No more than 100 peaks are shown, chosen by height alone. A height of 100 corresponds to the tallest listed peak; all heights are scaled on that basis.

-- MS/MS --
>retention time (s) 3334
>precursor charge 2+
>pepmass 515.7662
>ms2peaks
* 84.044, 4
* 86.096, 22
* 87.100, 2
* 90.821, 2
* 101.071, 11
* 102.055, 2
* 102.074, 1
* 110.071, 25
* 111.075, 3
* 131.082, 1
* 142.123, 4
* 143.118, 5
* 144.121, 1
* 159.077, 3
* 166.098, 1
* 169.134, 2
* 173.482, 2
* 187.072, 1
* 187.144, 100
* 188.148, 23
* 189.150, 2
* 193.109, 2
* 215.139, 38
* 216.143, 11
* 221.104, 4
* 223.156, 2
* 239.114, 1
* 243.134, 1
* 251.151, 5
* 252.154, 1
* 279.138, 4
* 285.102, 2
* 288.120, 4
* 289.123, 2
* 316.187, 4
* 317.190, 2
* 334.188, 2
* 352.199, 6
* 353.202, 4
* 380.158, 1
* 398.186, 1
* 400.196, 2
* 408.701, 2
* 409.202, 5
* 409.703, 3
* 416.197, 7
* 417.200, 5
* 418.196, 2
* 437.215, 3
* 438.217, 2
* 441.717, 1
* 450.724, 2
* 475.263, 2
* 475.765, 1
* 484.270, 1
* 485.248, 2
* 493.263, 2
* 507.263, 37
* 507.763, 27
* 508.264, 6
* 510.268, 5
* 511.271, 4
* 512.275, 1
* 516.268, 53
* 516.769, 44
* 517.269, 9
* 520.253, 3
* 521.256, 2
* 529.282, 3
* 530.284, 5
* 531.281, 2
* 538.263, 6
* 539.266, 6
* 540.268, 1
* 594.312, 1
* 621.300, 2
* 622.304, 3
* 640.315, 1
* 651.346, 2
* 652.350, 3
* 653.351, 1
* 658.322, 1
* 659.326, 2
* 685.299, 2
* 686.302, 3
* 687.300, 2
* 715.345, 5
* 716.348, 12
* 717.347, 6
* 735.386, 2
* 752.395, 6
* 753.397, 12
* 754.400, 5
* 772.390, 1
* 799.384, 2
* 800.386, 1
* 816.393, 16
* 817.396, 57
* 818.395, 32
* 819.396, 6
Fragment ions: imm. E-H2O (84.044); imm. L/I (86.096); imm. L/I+i (87.100); imm. E (102.055); imm. H (110.071); imm. H+i (111.075); int. TG-CO (131.082); int. TG (159.077); int. GE (187.072); a(2) (187.144); a(2)+i (188.148); a(2)+2i (189.150); b(2) (215.139); b(2)+i (216.143); int. LH-CO (223.156); int. EL (243.134); int. LH (251.151); int. LH+i (252.154); y(2) (279.138); int. HM[Oxidation] (285.102); int. TGE (288.120); int. TGE+i (289.123); b(3) (316.187); b(3)+i (317.190); y(3)-CH4SO (352.199); y(3)-H2O (398.186); y(7)(2+) (408.701); y(3) (416.197); int. GELH (437.215); y(4)-H2O (511.271); y(4)-H2O+i (512.275); y(4) (529.282); y(5)-H2O (640.315); y(6)-CH4SO (651.346); y(5) (658.322); y(6) (715.345); b(7) (752.395); y(7) (816.393)
Sequence: TLTGELHM[Oxidation]I - very high
Mods: oxidation on M8
Calculated mass: 1029.5165 Da
Mass error: +1.3 ppm
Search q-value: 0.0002
Protein's organism: Homo sapiens
Observed mass: 1029.518 Da
Order taken from the database: T1-L2, M8-I9

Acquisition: The sample originates from Homo sapiens. Experimental condition: run type: fraction series; strain: SK-N-MC expressing HLA-A*02:01; material: cells; health: Ewing sarcoma; treatment: interferon gamma; dose: 100 IU/mL; time: 24 h; extract: HLA class I peptides (bb7.2 immunoprecipitation); fraction: 5. These peptides were analyzed without prior protease digestion. Acquired on Orbitrap Fusion with HCD.